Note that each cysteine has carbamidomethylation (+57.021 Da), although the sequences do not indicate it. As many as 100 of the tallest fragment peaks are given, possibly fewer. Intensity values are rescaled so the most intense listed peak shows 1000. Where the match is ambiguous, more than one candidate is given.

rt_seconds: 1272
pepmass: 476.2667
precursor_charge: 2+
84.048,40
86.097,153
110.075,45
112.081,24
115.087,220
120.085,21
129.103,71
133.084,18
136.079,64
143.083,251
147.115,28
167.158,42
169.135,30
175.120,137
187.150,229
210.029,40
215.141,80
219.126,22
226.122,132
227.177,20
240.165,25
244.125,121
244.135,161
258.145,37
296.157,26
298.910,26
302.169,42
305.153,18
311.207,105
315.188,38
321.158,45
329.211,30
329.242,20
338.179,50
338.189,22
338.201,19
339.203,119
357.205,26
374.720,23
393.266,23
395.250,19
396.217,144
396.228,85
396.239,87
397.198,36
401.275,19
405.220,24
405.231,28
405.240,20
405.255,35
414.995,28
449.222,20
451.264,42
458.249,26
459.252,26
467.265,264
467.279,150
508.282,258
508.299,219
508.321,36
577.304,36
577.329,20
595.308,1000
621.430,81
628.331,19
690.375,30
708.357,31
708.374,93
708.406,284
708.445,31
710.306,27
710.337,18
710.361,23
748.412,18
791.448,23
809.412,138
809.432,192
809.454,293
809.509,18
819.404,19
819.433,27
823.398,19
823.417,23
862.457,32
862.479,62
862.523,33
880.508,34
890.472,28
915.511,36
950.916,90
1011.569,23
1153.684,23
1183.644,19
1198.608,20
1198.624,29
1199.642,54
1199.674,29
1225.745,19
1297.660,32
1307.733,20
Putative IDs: {"AATLSGLYR": 0.99}
Mods: none; Error: +0.3 ppm; Share of listed intensity explained: 52%; Protein: Glutamate synthase [NADPH] large chain (EC) (SGL43_01120, A0ABM9GRP8)
Annotated peaks: 86.097 -> L/I immonium | 115.087 -> a2 | 143.083 -> b2 | 175.120 -> y1 | 215.141 -> int(TL) | 226.122 -> b3-H2O | 244.125 -> b3 | 258.145 -> int(LSG) | 302.169 -> int(TLS) | 321.158 -> y2-NH3 | 338.179 -> y2 | 339.203 -> b4-H2O | 396.228 -> y7-H2O(2+) | 405.231 -> y7(2+) | 451.264 -> y3 | 467.265 -> p-H2O(2+) | 508.282 -> y4 | 577.304 -> y5-H2O | 595.308 -> y5 | 708.406 -> y6 | 791.448 -> y7-H2O | 809.454 -> y7 | 862.479 -> y8-H2O

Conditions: Species sampled: Streptomyces globisporus. The sample: material: mycelium; setting: rhizosphere isolate of wild medicinal plants; medium: ISP-4 broth; time: 3 days growth; extract: intracellular proteins, tryptic digest. Proteolysis: trypsin. Mass spectrometer used: TripleTOF 5600.